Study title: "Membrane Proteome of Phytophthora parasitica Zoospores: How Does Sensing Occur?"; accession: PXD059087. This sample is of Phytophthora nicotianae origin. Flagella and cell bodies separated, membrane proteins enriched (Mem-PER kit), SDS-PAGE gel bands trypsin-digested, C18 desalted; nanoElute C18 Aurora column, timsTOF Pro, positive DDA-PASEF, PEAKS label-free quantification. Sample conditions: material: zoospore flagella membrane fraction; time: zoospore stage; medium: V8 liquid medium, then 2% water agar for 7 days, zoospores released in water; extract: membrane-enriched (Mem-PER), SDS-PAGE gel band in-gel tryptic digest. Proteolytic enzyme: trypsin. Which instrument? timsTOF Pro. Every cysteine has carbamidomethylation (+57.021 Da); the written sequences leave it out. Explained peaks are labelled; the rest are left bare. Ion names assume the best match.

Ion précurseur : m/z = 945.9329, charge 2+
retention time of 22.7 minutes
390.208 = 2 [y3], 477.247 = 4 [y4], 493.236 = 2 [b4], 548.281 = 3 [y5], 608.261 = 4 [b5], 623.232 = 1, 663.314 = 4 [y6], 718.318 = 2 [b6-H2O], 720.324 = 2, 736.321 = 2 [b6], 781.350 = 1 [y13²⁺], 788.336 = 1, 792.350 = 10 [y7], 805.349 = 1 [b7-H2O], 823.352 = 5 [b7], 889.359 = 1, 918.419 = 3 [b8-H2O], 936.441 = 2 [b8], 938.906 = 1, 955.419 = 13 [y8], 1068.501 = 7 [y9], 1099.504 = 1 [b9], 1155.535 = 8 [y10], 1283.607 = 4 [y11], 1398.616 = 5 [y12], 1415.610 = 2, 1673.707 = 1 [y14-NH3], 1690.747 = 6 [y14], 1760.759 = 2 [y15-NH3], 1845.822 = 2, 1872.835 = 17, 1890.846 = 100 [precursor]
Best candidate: LSEYDQSLYEDASTNR
Match probability: 99%
Formula: C79H119N21O33; Error: +12.3 ppm; Cleavage: one end was not made by the enzyme